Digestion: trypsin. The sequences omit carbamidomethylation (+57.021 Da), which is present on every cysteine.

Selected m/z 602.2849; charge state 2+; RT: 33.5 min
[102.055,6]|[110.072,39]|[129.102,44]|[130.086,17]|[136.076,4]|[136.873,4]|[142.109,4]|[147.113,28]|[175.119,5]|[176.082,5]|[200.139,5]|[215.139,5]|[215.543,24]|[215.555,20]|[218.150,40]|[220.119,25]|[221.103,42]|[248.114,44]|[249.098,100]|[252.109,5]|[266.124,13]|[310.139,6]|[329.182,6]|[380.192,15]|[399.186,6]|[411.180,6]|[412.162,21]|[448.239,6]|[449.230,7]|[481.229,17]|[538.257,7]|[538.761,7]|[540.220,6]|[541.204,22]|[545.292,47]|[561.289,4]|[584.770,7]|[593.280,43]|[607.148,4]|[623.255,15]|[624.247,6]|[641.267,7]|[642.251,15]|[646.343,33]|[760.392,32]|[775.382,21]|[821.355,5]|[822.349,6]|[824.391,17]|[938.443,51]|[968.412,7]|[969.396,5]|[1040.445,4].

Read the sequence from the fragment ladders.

For precursor m/z 602.2849 and charge 2+: neutral mass 1202.555 Da.

y ions: C-terminus first, starting mass water plus a proton (19.018):
y1 147.113: +128.095 = K
y2 218.150: +71.037 = A
y4 448.239: +230.089 = a gap that fits E + T, or M + V (order open)
y5 545.292: +97.053 = P
y6 646.343: +101.051 = T
y7 775.382: +129.039 = E
y8 938.443: +163.061 = Y
Final y -> MH+: 265.12 = a gap that fits H + Q (order open)

So far the sequence reads (265.12 Da)YETP(230.089 Da)AK, with masses in place of the unread parts.

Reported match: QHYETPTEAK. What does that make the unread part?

- QH: calculated 265.117, observed 265.12
- TE: calculated 230.090, observed 230.089
The whole peptide comes to 1202.557 Da, against 1202.555 measured.

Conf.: 99%
Fragment matches: {"b2-NH3": 249.098, "y8": 938.443, "y5": 545.292, "y1-H2O": 129.102, "b2-H2O": 248.114, "precursor-H2O++": 593.280, "y2": 218.150, "Imm-H": 110.072, "y6": 646.343, "y1": 147.113, "b4-NH3": 541.204, "b3-NH3": 412.162, "y7": 775.382, "y1-NH3": 130.086, "b5-NH3": 642.251, "b2": 266.124, "y9++ M+1": 538.761, "b8-H2O": 968.412, "y9++": 538.257, "b5-H2O": 641.267, "y4": 448.239, "Imm-E": 102.055, "y3-H2O": 329.182, "b4-H2O": 540.220, "b3-H2O": 411.180, "int(PTEA)": 399.186, "b8-NH3": 969.396, "y2-H2O": 200.139, "Imm-Y": 136.076}